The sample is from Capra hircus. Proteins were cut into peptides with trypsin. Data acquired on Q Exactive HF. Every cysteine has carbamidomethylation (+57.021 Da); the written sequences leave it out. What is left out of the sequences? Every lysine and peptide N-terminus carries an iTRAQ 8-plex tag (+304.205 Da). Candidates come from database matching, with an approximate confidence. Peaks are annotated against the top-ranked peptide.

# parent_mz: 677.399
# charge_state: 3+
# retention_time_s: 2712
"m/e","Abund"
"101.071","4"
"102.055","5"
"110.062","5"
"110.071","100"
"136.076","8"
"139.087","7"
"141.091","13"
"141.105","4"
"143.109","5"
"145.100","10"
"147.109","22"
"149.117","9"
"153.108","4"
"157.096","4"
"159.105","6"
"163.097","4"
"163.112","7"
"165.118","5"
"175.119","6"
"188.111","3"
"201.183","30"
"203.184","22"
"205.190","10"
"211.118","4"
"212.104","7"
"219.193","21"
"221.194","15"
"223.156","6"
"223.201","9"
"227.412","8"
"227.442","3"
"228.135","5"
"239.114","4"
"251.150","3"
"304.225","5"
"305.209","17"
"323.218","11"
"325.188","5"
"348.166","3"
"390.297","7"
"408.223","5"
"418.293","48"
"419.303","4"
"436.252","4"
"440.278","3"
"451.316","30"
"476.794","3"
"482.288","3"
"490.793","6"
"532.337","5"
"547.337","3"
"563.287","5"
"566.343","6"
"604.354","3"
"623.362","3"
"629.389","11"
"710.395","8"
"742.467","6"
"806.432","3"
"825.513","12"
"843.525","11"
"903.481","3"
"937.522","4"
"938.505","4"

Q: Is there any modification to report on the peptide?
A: Yes, it carries deamidation on N12.

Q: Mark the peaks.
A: 451.316 = y1, 566.343 = y2, 623.362 = y3, 710.395 = y4, 937.522 = y6, 418.293 = b1, 629.389 = b3, 742.467 = b4, 843.525 = b5, 490.793 = b6^2, 547.337 = b7^2, 604.354 = b8^2, 825.513 = b5-18, 390.297 = a1, 211.118 = internal TH-28, 223.156 = internal HL-28, 228.135 = internal NL, 239.114 = internal TH, 251.150 = internal HL, 325.188 = internal PNL, 563.287 = internal PNLTH, 110.071 = imm H, 305.209 = tag ion

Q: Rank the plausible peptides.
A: LPNLTHLNLSGN(+0.98)K (confidence 0.99)

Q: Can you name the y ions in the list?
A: y1, y2, y3, y4 and y6.

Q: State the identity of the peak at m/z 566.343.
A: m/z 566.343, ion y2, the last 2 residues (NK), charge 1+.